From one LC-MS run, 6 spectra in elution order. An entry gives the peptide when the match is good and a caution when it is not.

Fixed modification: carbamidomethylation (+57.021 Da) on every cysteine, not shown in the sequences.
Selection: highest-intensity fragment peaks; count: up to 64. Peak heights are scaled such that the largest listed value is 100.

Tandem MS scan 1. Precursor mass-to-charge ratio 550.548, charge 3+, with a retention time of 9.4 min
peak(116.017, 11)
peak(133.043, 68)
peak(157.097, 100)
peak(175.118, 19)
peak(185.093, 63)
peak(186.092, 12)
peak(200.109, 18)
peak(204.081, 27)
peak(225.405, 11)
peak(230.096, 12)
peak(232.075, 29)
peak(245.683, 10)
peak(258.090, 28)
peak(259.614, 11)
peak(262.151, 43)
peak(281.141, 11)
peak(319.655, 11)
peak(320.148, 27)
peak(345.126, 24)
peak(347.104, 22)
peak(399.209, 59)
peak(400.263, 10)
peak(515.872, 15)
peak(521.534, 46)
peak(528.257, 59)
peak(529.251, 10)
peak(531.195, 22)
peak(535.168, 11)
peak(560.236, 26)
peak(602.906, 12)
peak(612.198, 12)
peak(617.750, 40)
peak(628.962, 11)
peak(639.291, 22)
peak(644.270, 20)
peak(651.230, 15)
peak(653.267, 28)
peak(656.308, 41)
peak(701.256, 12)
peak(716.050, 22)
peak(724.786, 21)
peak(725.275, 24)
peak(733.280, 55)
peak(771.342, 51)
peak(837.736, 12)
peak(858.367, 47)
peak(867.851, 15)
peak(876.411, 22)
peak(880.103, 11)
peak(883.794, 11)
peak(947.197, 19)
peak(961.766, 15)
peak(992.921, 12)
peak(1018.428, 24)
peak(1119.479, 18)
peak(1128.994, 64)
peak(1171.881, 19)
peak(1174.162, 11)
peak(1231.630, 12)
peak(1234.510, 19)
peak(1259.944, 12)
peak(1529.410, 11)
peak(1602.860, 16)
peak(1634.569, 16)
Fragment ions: 157.10 [a2] | 133.04 [C(cam) immonium] | 185.09 [b2] | 528.26 [y4] | 399.21 [y3] | 733.28 [y12^2+] | 771.34 [y6] | 858.37 [y7] | 262.15 [y2] | 656.31 [y5] | 617.75 [y10^2+] | 232.08 [int(CA)] | 258.09 [int(PC)] | 653.27 [y11^2+] | 320.15 [y5-17^2+] | 204.08 [int(CA-28)] | 560.24 [y9^2+] | 345.13 [b3] | 531.20 [b5] | 639.29 [y5-17] | 347.10 [int(CAD)] | 175.12 [y1] | 200.11 [y3^2+] | 230.10 [int(PC-28)] | 319.66 [y5-18^2+]
Match: SPCADTCSN[+0.9840]QEHSR, probability 98%
Share of listed intensity explained: 59%; Bonds covered: 11 of 13; Order not shown by the fragments: S1-P2, T6-C7

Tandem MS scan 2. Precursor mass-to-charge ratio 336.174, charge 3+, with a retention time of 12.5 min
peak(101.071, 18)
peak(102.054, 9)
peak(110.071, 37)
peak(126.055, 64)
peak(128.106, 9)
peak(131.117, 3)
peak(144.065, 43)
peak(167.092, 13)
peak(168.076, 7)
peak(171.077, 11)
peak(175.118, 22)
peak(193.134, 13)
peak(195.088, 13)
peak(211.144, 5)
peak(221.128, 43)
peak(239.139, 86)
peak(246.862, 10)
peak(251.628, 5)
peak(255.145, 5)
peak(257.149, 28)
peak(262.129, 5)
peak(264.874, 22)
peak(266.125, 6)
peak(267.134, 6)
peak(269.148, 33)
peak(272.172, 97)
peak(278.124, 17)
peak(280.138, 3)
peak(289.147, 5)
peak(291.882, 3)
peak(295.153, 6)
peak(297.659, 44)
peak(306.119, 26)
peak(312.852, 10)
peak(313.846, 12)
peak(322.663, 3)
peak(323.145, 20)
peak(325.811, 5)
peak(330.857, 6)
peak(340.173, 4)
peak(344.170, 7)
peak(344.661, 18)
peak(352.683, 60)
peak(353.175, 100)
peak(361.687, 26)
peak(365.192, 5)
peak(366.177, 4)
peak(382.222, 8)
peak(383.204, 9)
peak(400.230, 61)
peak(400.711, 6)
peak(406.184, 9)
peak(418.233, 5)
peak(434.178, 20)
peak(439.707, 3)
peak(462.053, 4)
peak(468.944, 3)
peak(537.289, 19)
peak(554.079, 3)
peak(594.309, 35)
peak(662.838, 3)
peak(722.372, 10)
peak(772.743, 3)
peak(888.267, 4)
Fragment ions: 353.18 [y6-17^2+] | 272.17 [y2] | 400.23 [y3] | 297.66 [y5^2+] | 144.07 [a1] | 110.07 [H immonium] | 594.31 [y5] | 269.15 [y4^2+] | 257.15 [a2] | 361.69 [y6^2+] | 175.12 [y1] | 323.15 [int(QGH)] | 537.29 [y4] | 101.07 [Q immonium] | 195.09 [int(GH)] | 167.09 [int(GH-28)] | 722.37 [y6] | 102.05 [E immonium] | 383.20 [y3-17] | 382.22 [y3-18] | 266.13 [int(HQ)] | 267.13 [b2-18] | 418.23 [y7^2+] | 255.15 [y2-17] | 289.15 [y5-17^2+]
Match: [+42.0106]-EIQGHQPR, probability 99%
Share of listed intensity explained: 56%; Bonds covered: 7 of 7; Order not shown by the fragments: none

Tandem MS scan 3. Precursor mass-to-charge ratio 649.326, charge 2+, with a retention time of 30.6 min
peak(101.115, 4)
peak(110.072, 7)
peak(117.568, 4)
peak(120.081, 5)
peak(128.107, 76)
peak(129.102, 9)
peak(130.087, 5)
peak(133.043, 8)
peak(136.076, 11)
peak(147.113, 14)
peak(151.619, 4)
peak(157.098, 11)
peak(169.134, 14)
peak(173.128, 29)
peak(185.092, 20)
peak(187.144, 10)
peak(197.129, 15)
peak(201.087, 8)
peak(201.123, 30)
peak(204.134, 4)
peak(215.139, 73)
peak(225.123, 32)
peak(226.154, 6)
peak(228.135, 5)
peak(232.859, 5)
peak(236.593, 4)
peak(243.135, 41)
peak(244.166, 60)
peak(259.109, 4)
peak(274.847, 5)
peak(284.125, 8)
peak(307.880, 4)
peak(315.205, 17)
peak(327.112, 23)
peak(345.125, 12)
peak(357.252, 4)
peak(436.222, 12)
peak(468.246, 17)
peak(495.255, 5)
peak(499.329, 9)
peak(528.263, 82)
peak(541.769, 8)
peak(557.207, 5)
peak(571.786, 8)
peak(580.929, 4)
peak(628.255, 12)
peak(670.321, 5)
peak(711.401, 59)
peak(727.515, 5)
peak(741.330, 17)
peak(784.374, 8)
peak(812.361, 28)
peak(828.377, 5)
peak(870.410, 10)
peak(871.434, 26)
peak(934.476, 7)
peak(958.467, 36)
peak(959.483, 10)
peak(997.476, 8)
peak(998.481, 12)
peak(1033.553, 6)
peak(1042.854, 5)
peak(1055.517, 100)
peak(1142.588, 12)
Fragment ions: 1055.52 [y10] | 528.26 [y10^2+] | 128.11 [a1] | 215.14 [a2] | 244.17 [y2] | 711.40 [y7] | 243.14 [b2] | 958.47 [y9] | 225.12 [b2-18] | 871.43 [y8] | 327.11 [int(PSC-18)] | 185.09 [int(SP)] | 315.21 [y3] | 468.25 [int(PDALA)] | 147.11 [y1] | 345.13 [int(PSC)] | 436.22 [y8^2+] | 157.10 [int(SP-28)] | 499.33 [y5] | 129.10 [y1-18] | 133.04 [C(cam) immonium] | 571.79 [y11^2+] | 284.13 [int(PDA)] | 226.15 [y2-18] | 557.21 [int(PSCPD)] | 130.09 [y1-17]
Match: [+42.0106]-LSPSCPDALAPK, probability 99%
Share of listed intensity explained: 69%; Bonds covered: 9 of 11; Order not shown by the fragments: P6-D7, A8-L9

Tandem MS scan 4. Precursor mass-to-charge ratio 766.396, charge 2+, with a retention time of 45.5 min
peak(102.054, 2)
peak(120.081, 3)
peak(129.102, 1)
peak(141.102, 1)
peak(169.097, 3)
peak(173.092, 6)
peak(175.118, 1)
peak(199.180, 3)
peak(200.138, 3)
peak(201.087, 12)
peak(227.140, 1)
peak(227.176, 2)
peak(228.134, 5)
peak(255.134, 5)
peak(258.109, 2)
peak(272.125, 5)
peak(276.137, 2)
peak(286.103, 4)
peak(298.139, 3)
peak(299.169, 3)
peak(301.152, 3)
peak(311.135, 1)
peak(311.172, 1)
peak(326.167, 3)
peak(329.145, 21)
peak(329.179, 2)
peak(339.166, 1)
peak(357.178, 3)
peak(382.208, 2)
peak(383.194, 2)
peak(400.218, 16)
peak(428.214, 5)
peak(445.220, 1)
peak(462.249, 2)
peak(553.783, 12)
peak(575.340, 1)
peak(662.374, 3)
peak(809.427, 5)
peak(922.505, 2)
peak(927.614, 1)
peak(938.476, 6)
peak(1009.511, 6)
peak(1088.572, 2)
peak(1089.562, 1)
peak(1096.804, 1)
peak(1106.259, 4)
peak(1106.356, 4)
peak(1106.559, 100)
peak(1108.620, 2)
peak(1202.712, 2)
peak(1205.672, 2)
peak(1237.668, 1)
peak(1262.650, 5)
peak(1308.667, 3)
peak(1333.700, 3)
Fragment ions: 1106.56 [y9] | 201.09 [int(AE)] | 553.78 [y9^2+] | 938.48 [y7] | 173.09 [int(AE-28)] | 1009.51 [y8] | 809.43 [y6] | 1262.65 [y11] | 228.13 [int(VAG)] | 1333.70 [y12] | 298.14 [int(PAE)] | 169.10 [int(PA)] | 120.08 [F immonium] | 662.37 [y5] | 1088.57 [y9-18] | 462.25 [y3] | 102.05 [E immonium] | 141.10 [int(PA-28)] | 445.22 [y3-17] | 175.12 [y1] | 575.34 [y4]
Match: [+42.0106]-GVAGVPAEFSIWTR, probability 99%
Share of listed intensity explained: 62%; Bonds covered: 10 of 13; Order not shown by the fragments: G1-V2, G4-V5, W12-T13

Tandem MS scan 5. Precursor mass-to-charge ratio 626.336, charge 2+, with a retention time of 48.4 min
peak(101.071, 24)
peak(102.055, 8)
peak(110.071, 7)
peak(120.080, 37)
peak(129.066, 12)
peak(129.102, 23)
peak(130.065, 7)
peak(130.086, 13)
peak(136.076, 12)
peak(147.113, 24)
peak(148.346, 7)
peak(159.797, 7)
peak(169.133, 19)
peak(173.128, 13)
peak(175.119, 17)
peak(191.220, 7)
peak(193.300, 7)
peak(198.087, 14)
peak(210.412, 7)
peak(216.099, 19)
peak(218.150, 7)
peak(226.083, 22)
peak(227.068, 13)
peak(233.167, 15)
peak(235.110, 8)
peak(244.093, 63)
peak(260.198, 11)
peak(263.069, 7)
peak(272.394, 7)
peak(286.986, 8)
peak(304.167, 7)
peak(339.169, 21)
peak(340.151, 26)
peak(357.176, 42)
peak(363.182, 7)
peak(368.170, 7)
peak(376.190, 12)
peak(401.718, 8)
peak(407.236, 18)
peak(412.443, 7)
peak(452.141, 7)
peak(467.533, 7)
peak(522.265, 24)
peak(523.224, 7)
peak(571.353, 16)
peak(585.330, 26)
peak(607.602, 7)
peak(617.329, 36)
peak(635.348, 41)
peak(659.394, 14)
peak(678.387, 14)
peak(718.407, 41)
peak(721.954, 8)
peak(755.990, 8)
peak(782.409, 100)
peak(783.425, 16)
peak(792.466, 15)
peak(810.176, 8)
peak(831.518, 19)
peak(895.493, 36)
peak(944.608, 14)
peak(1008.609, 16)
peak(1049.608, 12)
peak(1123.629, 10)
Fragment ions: 782.41 [y6] | 244.09 [b2] | 357.18 [b3] | 635.35 [y5] | 120.08 [F immonium] | 617.33 [b5] | 895.49 [y7] | 340.15 [b3-17] | 147.11 [y1] | 101.07 [a1] | 522.27 [y4] | 129.10 [y1-18] | 226.08 [b2-18] | 339.17 [b3-18] | 216.10 [a2] | 407.24 [y3] | 130.09 [y1-17] | 227.07 [b2-17] | 260.20 [y2] | 523.22 [int(FLDM[+15.9949])] | 263.07 [int(DM[+15.9949])]
Match: QDLLFLDM[+15.9949]LK, probability 99%
Share of listed intensity explained: 55%; Bonds covered: 8 of 9; Order not shown by the fragments: Q1-D2

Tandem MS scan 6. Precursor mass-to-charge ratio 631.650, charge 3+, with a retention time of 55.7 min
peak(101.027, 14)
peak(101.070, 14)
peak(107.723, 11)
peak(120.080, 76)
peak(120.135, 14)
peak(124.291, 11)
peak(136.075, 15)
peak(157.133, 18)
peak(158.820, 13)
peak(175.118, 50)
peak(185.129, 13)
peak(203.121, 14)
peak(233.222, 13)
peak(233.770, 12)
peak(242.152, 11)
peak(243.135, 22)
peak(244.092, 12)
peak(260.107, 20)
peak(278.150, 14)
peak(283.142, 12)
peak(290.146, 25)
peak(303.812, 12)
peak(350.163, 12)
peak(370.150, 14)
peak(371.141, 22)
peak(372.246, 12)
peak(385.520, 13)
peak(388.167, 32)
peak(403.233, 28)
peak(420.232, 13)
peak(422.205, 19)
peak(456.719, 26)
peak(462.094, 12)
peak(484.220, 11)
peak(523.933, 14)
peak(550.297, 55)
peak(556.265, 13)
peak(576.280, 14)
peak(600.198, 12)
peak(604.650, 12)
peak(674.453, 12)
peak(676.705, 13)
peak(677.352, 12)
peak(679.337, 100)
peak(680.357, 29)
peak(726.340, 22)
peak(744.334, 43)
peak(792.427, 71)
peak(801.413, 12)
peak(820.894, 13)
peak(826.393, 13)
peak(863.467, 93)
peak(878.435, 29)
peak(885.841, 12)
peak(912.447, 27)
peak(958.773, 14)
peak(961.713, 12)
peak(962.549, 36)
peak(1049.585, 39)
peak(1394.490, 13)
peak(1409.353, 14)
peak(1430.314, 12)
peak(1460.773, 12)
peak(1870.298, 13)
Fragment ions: 679.34 [y5] | 863.47 [y7] | 120.08 [F immonium] | 792.43 [y6] | 550.30 [y4] | 175.12 [y1] | 744.33 [b6] | 962.55 [y8] | 388.17 [b3] | 403.23 [y3] | 290.15 [y2] | 243.14 [int(LE)] | 371.14 [b3-17] | 260.11 [b2] | 157.13 [int(AL-28)] | 101.07 [a1] | 370.15 [b3-18] | 185.13 [int(AL)] | 244.09 [int(EN)] | 484.22 [b4-17] | 242.15 [int(QL)]
Match: QMQLENVSVALEFLDR as its M+1 isotope, probability 70%; QMQLEN[+0.9840]VSVALEFLDR, probability 20%

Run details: The sample originates from Homo sapiens. The proteins had been digested by trypsin. Fragmentation was done with HCD.